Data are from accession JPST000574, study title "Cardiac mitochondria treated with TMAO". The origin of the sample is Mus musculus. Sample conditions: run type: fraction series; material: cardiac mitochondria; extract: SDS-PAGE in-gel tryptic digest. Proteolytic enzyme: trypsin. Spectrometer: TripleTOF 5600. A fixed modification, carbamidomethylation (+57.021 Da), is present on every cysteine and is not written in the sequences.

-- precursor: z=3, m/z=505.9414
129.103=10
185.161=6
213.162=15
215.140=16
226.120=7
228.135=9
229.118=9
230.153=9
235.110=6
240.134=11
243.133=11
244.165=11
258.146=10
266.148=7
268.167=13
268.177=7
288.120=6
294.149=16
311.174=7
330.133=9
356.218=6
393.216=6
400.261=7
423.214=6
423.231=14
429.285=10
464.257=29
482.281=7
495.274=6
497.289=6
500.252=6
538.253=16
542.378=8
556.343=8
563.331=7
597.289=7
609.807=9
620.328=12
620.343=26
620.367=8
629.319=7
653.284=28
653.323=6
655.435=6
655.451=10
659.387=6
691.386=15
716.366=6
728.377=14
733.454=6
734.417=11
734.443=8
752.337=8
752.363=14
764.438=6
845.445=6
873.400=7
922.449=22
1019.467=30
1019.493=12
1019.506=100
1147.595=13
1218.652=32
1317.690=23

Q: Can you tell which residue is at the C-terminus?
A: Lysine, symbol K.

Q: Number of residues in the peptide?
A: 15 residues in total.

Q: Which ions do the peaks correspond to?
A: 294.149 is y2 +M[Oxidation]K, 393.216 is y3 +V, 464.257 is y4 +A, 563.331 is y5 +V, 620.343 is y6 +G, 691.386 is y7 +A, 845.445 is y9 +GP, 423.231 is y9++, 213.162 is b2 +VL, 728.377 is b7, 129.103 is y1-H2O, 556.343 is y6-CH4SO

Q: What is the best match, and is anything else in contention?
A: {"VLVETEGPAGVAVM[Oxidation]K": 0.99}

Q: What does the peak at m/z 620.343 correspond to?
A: m/z 620.343 is identified as y6, representing the last 6 residues (GVAVMK), charge 1+.

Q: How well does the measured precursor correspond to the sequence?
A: +0.6 ppm, based on a calculated m/z of 505.9411.